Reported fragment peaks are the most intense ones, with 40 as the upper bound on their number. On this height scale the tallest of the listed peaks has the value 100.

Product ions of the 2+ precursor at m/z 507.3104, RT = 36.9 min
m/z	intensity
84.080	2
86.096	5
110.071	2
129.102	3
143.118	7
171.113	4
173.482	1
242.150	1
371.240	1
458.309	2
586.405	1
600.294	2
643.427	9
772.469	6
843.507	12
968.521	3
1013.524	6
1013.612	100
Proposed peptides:
1. GLAEGKVRLA: very strong
Mods: none | Elemental formula: C44H80N14O13 | Explained intensity: 89% | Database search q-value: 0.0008 | From protein: Intraflagellar transport protein 172 homolog (IFT172, Q9UG01) | Species: Homo sapiens | Neutral mass: 1012.606 Da | Order taken from the database: G1-L2, V7-A10
Marked peaks:
mz,ion
84.08,imm. K-NH3
86.10,imm. L/I
143.12,a2
171.11,b2
242.15,b3
458.31,y4
586.41,y5
643.43,y6
772.47,y7
843.51,y8
1013.61,prec

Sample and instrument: Origin (species): Homo sapiens. Experimental condition: run type: fraction series; strain: SK-N-MC expressing HLA-A*02:01; material: cells; health: Ewing sarcoma; treatment: untreated; extract: HLA class I peptides (bb7.2 immunoprecipitation); fraction: 6. The peptides went into the measurement without being digested by a protease. The instrument was Orbitrap Fusion.